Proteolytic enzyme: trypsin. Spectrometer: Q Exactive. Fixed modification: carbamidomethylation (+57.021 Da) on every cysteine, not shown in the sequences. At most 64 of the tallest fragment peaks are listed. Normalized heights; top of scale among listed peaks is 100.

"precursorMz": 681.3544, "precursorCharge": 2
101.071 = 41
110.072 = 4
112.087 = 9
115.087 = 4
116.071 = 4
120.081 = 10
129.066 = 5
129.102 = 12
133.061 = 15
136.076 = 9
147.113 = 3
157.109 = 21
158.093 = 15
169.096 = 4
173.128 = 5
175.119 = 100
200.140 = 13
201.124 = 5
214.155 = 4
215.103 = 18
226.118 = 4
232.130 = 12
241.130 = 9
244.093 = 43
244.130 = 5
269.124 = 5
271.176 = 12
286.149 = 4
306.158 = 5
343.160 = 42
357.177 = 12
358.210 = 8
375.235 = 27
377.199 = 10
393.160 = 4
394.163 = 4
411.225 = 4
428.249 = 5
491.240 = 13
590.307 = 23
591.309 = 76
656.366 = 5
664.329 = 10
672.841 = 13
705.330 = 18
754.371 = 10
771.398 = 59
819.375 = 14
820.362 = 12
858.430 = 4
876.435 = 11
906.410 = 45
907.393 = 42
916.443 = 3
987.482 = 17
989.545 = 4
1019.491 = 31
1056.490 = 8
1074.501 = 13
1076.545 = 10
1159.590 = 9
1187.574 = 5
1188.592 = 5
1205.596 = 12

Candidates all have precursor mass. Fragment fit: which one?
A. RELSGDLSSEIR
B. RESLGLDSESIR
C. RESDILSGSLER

The peptide is RESLGLDSESIR (B).

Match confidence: confident
Peak annotations:
175.12 y1
591.31 y5
771.40 b7
375.24 y3
157.11 y1-H2O
987.48 b9
158.09 y1-NH3
672.84 parent-NH3++
1074.50 b10
271.18 y2-NH3
1205.60 y11
876.44 y8
754.37 b7-NH3
377.20 b7-H2O++
1076.55 y10
112.09 immonium R-NH3
1159.59 a11
358.21 y3-NH3
1056.49 b10-H2O
656.37 b6
1187.57 b11
1188.59 y11-NH3
201.12 int. SL
269.12 b2-NH3
173.13 int. SL-CO
858.43 b8
989.55 y9
286.15 b2
Looks chimeric with: VDQLSNDVNAMR, 2+, precursor 681.33. Ions: b2 215.10, y2 306.16, b3 343.16, y4 491.24, y5 590.31, y6 705.33, y7 819.38, y8 906.41, y9 1019.49